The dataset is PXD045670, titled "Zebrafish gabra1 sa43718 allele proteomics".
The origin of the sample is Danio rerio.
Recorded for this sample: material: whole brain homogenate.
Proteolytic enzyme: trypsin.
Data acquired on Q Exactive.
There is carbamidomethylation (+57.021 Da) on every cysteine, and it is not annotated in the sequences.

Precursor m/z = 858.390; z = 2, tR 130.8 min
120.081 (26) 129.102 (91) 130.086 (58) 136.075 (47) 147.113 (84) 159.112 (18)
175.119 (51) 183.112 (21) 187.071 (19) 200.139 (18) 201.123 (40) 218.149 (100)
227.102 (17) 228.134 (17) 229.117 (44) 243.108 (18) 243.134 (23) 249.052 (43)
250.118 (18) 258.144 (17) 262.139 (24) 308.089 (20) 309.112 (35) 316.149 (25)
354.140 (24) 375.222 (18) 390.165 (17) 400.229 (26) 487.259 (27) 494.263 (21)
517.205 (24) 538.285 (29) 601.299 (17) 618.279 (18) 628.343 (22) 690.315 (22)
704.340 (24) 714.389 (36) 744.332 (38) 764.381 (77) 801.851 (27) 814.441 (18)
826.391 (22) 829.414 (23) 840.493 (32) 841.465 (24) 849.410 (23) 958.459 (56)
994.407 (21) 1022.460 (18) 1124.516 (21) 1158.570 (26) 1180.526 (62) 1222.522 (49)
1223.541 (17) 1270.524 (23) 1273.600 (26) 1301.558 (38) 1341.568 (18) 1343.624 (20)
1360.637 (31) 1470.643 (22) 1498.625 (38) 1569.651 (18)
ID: IDSVDEERYDFEAK
Chance of being right: 99%
Mods: none | Monoisotopic mass: 1714.7686 Da | Backbone bonds with an ion: 7 of 13 | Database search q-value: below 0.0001 | From protein: Troponin I, skeletal, slow c isoform X1 (tnni1c, A0AC58HUK7) | Residues whose order the peaks leave open: D5-D10, F11-E12
Labelled peaks:
120.081 (26)(imm(F)) 129.102 (91)(y1-18) 130.086 (58)(y1-17) 136.075 (47)(imm(Y)) 147.113 (84)(y1) 159.112 (18)(none)
175.119 (51)(none) 183.112 (21)(none) 187.071 (19)(none) 200.139 (18)(y2-18) 201.123 (40)(a2) 218.149 (100)(y2)
227.102 (17)(none) 228.134 (17)(none) 229.117 (44)(b2) 243.108 (18)(none) 243.134 (23)(none) 249.052 (43)(none)
250.118 (18)(none) 258.144 (17)(none) 262.139 (24)(none) 308.089 (20)(none) 309.112 (35)(none) 316.149 (25)(b3)
354.140 (24)(none) 375.222 (18)(none) 390.165 (17)(none) 400.229 (26)(none) 487.259 (27)(none) 494.263 (21)(y4)
517.205 (24)(none) 538.285 (29)(none) 601.299 (17)(none) 618.279 (18)(none) 628.343 (22)(none) 690.315 (22)(none)
704.340 (24)(none) 714.389 (36)(none) 744.332 (38)(y12^2) 764.381 (77)(none) 801.851 (27)(y13^2) 814.441 (18)(none)
826.391 (22)(none) 829.414 (23)(none) 840.493 (32)(none) 841.465 (24)(none) 849.410 (23)(none) 958.459 (56)(none)
994.407 (21)(none) 1022.460 (18)(none) 1124.516 (21)(none) 1158.570 (26)(none) 1180.526 (62)(none) 1222.522 (49)(b10)
1223.541 (17)(none) 1270.524 (23)(none) 1273.600 (26)(none) 1301.558 (38)(y10) 1341.568 (18)(none) 1343.624 (20)(none)
1360.637 (31)(none) 1470.643 (22)(y12-17) 1498.625 (38)(b12) 1569.651 (18)(b13)